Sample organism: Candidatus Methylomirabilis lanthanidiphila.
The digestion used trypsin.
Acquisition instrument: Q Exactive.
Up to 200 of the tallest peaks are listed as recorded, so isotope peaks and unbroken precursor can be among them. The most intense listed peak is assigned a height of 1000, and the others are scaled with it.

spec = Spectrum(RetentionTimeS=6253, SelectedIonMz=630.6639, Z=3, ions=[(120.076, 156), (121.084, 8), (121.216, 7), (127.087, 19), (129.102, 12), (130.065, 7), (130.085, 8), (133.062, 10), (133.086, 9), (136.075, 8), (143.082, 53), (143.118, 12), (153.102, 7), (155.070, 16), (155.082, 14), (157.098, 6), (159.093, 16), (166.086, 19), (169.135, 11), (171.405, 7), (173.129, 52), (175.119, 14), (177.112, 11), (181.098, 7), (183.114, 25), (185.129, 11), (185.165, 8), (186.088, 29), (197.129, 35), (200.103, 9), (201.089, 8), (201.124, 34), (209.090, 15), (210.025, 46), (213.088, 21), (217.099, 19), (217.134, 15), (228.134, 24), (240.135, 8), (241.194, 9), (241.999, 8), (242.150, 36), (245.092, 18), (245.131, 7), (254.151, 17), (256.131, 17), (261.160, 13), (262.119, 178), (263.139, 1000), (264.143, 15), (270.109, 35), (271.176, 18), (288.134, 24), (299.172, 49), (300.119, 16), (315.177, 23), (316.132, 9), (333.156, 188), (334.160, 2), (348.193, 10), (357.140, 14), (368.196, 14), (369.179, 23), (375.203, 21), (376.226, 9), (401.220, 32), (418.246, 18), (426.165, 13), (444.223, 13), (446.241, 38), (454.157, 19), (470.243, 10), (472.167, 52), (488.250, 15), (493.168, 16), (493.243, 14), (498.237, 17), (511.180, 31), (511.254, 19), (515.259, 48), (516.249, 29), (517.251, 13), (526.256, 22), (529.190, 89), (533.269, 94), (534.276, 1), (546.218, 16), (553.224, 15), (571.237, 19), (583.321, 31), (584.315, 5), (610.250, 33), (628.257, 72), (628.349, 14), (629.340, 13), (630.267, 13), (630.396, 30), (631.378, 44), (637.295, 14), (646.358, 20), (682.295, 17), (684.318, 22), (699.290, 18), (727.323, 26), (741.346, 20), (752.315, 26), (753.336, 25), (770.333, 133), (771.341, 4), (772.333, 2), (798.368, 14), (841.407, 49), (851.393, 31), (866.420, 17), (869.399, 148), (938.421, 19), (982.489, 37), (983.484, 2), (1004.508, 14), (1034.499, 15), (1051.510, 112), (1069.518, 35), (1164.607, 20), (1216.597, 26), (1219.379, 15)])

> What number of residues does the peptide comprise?
The peptide has 19 residues.

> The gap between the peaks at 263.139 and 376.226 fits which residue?
Measured gap 113.087 versus residue mass 113.084: a match to leucine or isoleucine (L/I).

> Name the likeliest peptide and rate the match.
{"AAVGPDSGDVISIFNALPF": "very strong, 99%"}

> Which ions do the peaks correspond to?
127.09 internal GP-CO; 129.10 internal VG-CO; 143.08 b_2; 155.08 internal GP; 157.10 internal VG; 166.09 y_1; 173.13 internal IS-CO; 183.11 internal IS-H2O; 185.13 internal AL; 186.09 internal NA; 201.12 internal IS; 213.09 internal PD; 228.13 internal AVG; 242.15 b_3; 245.13 y_2-H2O; 254.15 internal VGP; 261.16 internal IF; 262.12 internal FN; 263.14 y_2; 264.14 y_2 iso1; 270.11 internal GPD; 271.18 a_4; 299.17 b_4; 300.12 internal PDS; 333.16 internal FNA; 334.16 internal FNA iso1; 348.19 internal SIF; 357.14 internal GPDS; 369.18 internal VGPD; 375.20 internal IFN; 376.23 y_3; 446.24 internal IFNA; 472.17 internal PDSGD; 493.24 b_6-H2O; 511.25 b_6; 571.24 internal PDSGDV; 637.30 b_8-H2O; 752.32 b_9-H2O; 770.33 b_9; 771.34 b_9 iso1; 841.41 a_10; 851.39 b_10-H2O; 869.40 b_10; 982.49 b_11; 983.48 b_11 iso1; 1051.51 b_12-H2O; 1069.52 b_12

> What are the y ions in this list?
y1, y2 and y3.